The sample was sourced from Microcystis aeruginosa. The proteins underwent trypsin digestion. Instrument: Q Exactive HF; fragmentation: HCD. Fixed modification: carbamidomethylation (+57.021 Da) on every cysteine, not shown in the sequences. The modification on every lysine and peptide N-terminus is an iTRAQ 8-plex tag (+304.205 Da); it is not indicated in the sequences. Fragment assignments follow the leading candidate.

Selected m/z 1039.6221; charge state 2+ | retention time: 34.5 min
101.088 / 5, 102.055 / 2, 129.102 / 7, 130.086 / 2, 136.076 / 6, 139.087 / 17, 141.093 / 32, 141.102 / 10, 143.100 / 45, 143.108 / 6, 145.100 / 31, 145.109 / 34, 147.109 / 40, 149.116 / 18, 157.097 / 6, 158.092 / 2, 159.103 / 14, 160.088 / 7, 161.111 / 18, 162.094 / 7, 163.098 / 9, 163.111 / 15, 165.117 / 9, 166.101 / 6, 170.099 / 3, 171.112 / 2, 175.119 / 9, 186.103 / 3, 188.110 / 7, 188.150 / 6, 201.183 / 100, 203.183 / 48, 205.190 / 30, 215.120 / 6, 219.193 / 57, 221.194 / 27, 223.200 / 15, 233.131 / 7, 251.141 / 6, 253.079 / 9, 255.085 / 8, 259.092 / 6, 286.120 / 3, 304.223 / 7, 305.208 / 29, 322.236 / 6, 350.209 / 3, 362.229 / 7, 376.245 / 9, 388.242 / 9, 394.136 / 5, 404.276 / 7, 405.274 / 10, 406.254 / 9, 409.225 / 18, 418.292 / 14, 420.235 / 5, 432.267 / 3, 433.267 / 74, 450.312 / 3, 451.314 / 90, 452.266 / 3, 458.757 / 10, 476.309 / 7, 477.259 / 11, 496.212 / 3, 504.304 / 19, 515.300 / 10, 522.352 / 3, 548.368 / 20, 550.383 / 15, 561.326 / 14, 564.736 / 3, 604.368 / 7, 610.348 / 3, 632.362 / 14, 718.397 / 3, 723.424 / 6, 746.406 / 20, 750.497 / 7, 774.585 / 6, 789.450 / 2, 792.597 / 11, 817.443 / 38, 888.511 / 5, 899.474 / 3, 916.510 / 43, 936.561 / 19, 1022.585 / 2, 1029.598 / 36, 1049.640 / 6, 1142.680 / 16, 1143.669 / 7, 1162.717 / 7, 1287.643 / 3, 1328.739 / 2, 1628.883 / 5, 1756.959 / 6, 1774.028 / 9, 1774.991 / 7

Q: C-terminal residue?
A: Lysine, i.e. K.

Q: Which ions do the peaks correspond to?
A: 102.055 imm(E), 305.208 whole tag, 405.274 a1, 433.267 b1, 451.314 y1, 476.309 a2, 504.304 b2, 550.383 y2, 561.326 b3, 604.368 a4, 632.362 b4, 746.406 b5, 750.497 y4, 789.450 a6, 817.443 b6, 888.511 a7, 899.474 b7-NH3, 916.510 b7, 936.561 y6, 1029.598 b8, 1049.640 y7, 1142.680 b9, 1162.717 y8, 1328.739 b11

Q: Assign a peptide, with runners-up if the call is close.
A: QAGANAVLIGESLVK, very high

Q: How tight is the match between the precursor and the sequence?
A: The calculated m/z equals 1039.6251; accordingly, the error equals -2.9 ppm.

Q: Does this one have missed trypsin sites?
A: No, none.